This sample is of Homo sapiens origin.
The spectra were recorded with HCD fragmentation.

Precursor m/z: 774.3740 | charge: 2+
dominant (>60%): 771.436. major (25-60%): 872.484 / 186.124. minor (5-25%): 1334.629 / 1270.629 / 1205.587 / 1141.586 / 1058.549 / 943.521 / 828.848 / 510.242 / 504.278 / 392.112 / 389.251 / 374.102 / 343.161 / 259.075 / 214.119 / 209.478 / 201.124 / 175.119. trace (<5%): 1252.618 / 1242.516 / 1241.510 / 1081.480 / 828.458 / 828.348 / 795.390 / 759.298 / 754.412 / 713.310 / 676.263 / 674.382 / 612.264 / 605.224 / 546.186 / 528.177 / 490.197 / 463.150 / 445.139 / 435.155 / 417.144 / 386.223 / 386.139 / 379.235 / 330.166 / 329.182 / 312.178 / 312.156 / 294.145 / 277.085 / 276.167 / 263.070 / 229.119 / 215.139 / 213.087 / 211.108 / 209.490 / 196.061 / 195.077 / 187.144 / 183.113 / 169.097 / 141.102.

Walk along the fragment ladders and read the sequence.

The precursor is at m/z 774.3740, its charge is 2+, and its neutral mass is 1546.733 Da.

Start at 19.018 (water plus a proton) and follow the y series from the C-terminus:
y1 175.119: +156.101 = R
y2 276.167: +101.048 = T
y3 389.251: +113.084 = L/I
y4 504.278: +115.027 = D
y6 674.382: +170.104 = maybe A + V, or G + L/I; order not shown
y7 771.436: +97.054 = P
y8 872.484: +101.048 = T
y9 943.521: +71.037 = A
y10 1058.549: +115.028 = D
y11 1205.587: +147.038 = M(+15.99)
y12 1334.629: +129.042 = E
From: last y ion; to: whole peptide (MH+); difference: 213.11 = maybe G + R, or N + V; order not shown

Stepping through the b ions from the N-terminus, beginning from a proton (1.007):
b2 214.119: +213.112 = maybe G + R, or N + V; order not shown
b3 343.161: +129.042 = E
b4 490.197: +147.036 = M(+15.99)
b5 605.224: +115.027 = D
b6 676.263: +71.039 = A

Together the steps give [gap 213.112]EM(ox)DATP[gap 170.104]DLTR, with each open stretch written as its mass. L = Leu or Ile.

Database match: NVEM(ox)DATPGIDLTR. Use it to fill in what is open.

- NV: calculated 213.111, observed 213.112
- GI: calculated 170.106, observed 170.104
The whole peptide comes to 1546.730 Da, against 1546.733 measured.

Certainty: very high, 99%
Interpreted peaks: [(771.436, "y7"), (186.124, "a2"), (872.484, "y8"), (1058.549, "y10"), (943.521, "y9"), (214.119, "b2"), (1141.586, "y11-CH4SO"), (374.102, "int EM(ox)D-H2O"), (1205.587, "y11"), (1270.629, "y12-CH4SO"), (343.161, "b3"), (389.251, "y3"), (1334.629, "y12"), (504.278, "y4"), (201.124, "int VE-CO"), (392.112, "int EM(ox)D"), (175.119, "y1"), (259.075, "int EM(ox)-H2O"), (187.144, "int LT-CO"), (312.156, "int DLT-H2O"), (674.382, "y6"), (277.085, "int EM(ox)"), (229.119, "int VE"), (263.070, "int M(ox)D"), (386.223, "y7^2+"), (490.197, "b4"), (754.412, "y7-NH3"), (612.264, "b6-CH4SO"), (276.167, "y2"), (605.224, "b5"), (713.310, "b7-CH4SO"), (676.263, "b6"), (211.108, "int VE-H2O"), (435.155, "int M(ox)DAT"), (463.150, "int EM(ox)DA"), (759.298, "b7-H2O"), (330.166, "int DLT"), (215.139, "int LT")]